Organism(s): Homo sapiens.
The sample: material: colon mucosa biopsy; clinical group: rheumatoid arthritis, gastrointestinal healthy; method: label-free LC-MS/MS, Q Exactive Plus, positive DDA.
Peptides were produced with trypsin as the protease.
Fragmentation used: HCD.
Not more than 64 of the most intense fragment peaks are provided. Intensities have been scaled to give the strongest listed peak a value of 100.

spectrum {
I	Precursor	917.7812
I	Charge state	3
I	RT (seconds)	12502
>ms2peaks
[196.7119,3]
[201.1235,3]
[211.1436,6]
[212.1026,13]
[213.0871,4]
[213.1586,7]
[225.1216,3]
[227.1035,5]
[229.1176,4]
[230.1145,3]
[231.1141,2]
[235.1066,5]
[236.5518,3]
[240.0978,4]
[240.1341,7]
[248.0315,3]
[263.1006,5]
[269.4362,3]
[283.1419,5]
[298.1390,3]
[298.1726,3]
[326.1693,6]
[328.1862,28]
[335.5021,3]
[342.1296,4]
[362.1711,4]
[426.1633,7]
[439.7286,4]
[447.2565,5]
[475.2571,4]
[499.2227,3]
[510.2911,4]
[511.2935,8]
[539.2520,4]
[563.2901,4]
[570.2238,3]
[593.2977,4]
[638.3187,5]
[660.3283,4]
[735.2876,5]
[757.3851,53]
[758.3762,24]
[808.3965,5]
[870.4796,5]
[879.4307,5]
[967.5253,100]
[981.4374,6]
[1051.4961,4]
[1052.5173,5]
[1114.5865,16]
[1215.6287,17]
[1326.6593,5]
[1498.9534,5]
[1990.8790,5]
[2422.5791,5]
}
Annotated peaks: 660.3283 = y6 | 757.3851 = y7 +P | 870.4796 = y8 +I | 967.5253 = y9 +P | 1114.5865 = y10 +F | 1215.6287 = y11 +T | 213.1586 = b2 +IV | 328.1862 = b3 +D | 475.2571 = b4 +F | 638.3187 = b5 +Y | 1326.6593 = y12-17 | 447.2565 = a4 | 201.1235 = internal SL | 211.1436 = internal PI | 212.1026 = internal QT-18 | 227.1035 = internal PE | 229.1176 = internal EV | 230.1145 = internal QT | 235.1066 = internal DF-28 | 240.1341 = internal PAA | 263.1006 = internal DF | 342.1296 = internal PED | 362.1711 = internal VDF | 426.1633 = internal DFY
Likeliest peptide: IVDFYPEDNNSLQTFPIPAAEVDR isolated at M+1 - 85%; or something else - 15%
Molecular formula: C124H184N30O41; Cleavages seen: 10 of 23; From protein: Nuclear receptor 2C2-associated protein (NR2C2AP, Q86WQ0); Protein positions: 89-112; Taxon: Homo sapiens; Observed mass: 2750.322 Da (M+1 peak); Order not shown by the fragments: I1-V2, P6-Q13, A19-R24